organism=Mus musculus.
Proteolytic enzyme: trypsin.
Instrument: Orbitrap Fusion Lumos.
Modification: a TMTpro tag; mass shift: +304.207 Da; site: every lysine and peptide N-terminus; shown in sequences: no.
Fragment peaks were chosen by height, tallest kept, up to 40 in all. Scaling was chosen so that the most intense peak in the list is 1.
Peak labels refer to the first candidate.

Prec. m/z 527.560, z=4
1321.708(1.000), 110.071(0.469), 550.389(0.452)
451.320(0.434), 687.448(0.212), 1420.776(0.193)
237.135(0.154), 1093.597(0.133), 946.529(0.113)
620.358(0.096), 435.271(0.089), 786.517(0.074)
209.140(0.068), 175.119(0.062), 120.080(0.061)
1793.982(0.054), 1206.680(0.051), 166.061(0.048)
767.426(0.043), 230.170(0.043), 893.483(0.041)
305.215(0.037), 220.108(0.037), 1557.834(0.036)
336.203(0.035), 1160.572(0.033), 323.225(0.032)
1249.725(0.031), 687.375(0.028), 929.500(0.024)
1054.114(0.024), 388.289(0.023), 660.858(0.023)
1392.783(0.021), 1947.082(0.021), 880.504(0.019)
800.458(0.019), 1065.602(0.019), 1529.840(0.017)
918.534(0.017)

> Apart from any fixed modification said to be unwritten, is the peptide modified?
The answer is no.

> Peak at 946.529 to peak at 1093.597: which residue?
The separation is 147.068, consistent with phenylalanine (F) at residue mass 147.068.

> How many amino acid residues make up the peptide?
12 residues.

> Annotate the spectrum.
[(451.32, "y1+ +K"), (550.39, "y2+ +V"), (687.45, "y3+ +H"), (786.52, "y4+ +V"), (946.53, "b5+"), (1093.60, "b6+ +F"), (1206.68, "b7+ +I"), (1321.71, "b8+ +D"), (1420.78, "b9+ +V"), (1557.83, "b10+ +H"), (687.38, "b3-NH3+"), (800.46, "b4-NH3+"), (929.50, "b5-NH3+"), (918.53, "a5+"), (1065.60, "a6+"), (1392.78, "a9+"), (1529.84, "a10+"), (1054.11, "precursor++"), (209.14, "internal-VH-CO"), (237.14, "internal-VH"), (336.20, "internal-VHV"), (110.07, "imm(H)"), (120.08, "imm(F)"), (305.22, "tag ion")]

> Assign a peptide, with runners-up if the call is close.
1. RENLEFIDVHVK	confident, 99%

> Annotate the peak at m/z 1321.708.
Identity of m/z 1321.708: b8+ - the first 8 residues (RENLEFID), charge 1+.

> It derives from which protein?
Leukocyte elastase inhibitor A (Serpinb1a, Q9D154), residues 261 to 272.

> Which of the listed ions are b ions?
b5, b6, b7, b8, b9 and b10.

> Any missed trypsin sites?
1 (after R1).